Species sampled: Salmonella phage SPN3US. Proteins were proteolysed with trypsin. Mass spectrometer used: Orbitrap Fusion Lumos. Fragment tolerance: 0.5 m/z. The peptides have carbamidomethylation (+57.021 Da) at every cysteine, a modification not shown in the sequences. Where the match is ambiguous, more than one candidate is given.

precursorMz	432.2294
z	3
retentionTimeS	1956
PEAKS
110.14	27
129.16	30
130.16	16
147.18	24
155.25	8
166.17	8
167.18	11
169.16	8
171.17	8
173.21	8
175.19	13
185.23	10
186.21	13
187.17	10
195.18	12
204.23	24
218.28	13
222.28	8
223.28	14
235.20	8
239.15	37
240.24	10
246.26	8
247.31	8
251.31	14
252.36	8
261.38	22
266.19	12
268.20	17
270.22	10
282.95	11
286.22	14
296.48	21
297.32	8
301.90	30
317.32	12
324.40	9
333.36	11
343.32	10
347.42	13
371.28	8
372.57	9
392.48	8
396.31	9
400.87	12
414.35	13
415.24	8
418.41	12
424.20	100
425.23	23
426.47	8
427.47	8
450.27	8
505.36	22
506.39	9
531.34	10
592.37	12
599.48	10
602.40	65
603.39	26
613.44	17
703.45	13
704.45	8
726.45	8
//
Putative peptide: THGQPATPSTLGK (almost certain)
PTMs: none | Monoisotopic mass: 1293.6677 Da | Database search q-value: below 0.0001 | Precursor neutral mass: 1293.666 Da | Stretches of unproven order: T1-H2, G3-Q4
Labelled peaks: immonium H (110.14), y1-H2O (129.16), y1 (147.18), y2-H2O (186.21), y2 (204.23), b2 (239.15), b5²⁺ (261.38), a3 (268.20), y6²⁺ (301.90), y3 (317.32), b7²⁺ (347.42), y4 (418.41), b4 (424.20), b4 M+1 (425.23), y5 (505.36), y5 M+1 (506.39), b6 (592.37), y6 (602.40), y6 M+1 (603.39), y7 (703.45)